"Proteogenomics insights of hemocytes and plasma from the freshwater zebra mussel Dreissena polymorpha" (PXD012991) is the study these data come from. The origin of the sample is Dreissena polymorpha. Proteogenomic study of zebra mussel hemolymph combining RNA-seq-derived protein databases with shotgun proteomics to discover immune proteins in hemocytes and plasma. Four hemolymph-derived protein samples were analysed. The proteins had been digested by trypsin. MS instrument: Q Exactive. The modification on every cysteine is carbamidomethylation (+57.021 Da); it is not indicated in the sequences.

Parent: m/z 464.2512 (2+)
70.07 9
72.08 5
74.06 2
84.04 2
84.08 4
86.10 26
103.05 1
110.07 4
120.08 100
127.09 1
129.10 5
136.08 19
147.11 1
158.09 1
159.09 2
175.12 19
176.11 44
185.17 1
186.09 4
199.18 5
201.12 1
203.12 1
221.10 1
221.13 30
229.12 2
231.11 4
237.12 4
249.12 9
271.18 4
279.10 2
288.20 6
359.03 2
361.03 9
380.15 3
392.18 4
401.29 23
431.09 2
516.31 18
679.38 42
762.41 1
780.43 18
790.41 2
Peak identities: 175.12: y1 | 288.20: y2 | 401.29: y3 | 516.31: y4 | 679.38: y5 | 780.43: y6 | 249.12: b2 | 158.09: y1-NH3 | 271.18: y2-NH3 | 762.41: y6-H2O | 231.11: b2-H2O | 221.13: a2 | 201.12: int DL-CO | 229.12: int DL | 279.10: int YD | 392.18: int YDL | 74.06: imm(T) | 86.10: imm(L/I) | 120.08: imm(F) | 136.08: imm(Y)
Sequence: FTYDLLR (confidence 99%)
PTMs: none; Monoisotopic mass: 926.4862 Da; Species: Dreissena polymorpha; Observed mass: 926.488 Da